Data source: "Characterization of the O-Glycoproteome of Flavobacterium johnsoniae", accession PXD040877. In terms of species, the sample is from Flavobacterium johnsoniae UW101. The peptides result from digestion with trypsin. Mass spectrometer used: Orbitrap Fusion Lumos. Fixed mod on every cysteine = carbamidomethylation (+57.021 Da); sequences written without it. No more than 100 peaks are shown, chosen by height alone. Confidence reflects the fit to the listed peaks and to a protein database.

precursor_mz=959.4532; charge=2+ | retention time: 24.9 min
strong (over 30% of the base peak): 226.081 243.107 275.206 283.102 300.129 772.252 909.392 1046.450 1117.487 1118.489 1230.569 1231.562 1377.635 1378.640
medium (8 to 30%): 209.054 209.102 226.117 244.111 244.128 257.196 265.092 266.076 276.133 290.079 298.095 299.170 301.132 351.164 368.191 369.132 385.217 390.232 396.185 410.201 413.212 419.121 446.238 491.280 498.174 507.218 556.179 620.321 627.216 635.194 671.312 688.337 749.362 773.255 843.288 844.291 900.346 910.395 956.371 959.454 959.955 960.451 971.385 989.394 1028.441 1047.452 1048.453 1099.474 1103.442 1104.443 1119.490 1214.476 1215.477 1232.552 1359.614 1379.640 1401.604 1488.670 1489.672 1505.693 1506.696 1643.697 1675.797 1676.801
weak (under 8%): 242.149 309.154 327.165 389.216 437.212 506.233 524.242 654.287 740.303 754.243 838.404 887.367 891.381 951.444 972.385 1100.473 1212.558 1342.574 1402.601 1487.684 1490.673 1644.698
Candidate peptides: {"NQGLQFIAHCEETDKK": "99%"}
Formula: C81H128N24O28S; Backbone bonds with an ion: 13 of 15; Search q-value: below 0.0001; Organism: Flavobacterium johnsoniae
Peak labels: 275.206 y2 | 390.232 y3 | 491.280 y4 | 620.321 y5 | 749.362 y6 | 909.392 y7 | 1046.450 y8 | 1117.487 y9 | 1230.569 y10 | 1377.635 y11 | 1505.693 y12 | 1675.797 y14 | 838.404 y14++ | 243.107 b2 | 300.129 b3 | 413.212 b4 | 688.337 b6 | 1643.697 b14 | 257.196 y2-H2O | 891.381 y7-H2O | 1028.441 y8-H2O | 1099.474 y9-H2O | 1212.558 y10-H2O | 1487.684 y12-H2O | 1488.670 y12-NH3 | 226.081 b2-NH3 | 283.102 b3-NH3 | 396.185 b4-NH3 | 524.242 b5-NH3 | 671.312 b6-NH3 | 385.217 a4 | 959.454 prec++ | 209.102 AH internal | 242.149 LQ internal | 244.128 DK internal | 276.133 QF internal | 290.079 CE internal | 298.095 HC internal | 299.170 QGL internal | 369.132 AHC internal | 389.216 LQF internal | 419.121 CEE internal | 446.238 GLQF internal | 498.174 AHCE internal | 556.179 HCEE internal | 244.111 b2 13C | 301.132 b3 13C | 910.395 y7 13C | 959.955 prec++ 13C | 960.451 prec++ 13C2 | 1047.452 y8 13C | 1048.453 y8 13C2 | 1100.473 y9-H2O 13C | 1118.489 y9 13C | 1119.490 y9 13C2 | 1231.562 y10 13C | 1378.640 y11 13C | 1379.640 y11 13C2 | 1489.672 y12-NH3 13C | 1490.673 y12-NH3 13C2 | 1506.696 y12 13C | 1644.698 b14 13C | 1676.801 y14 13C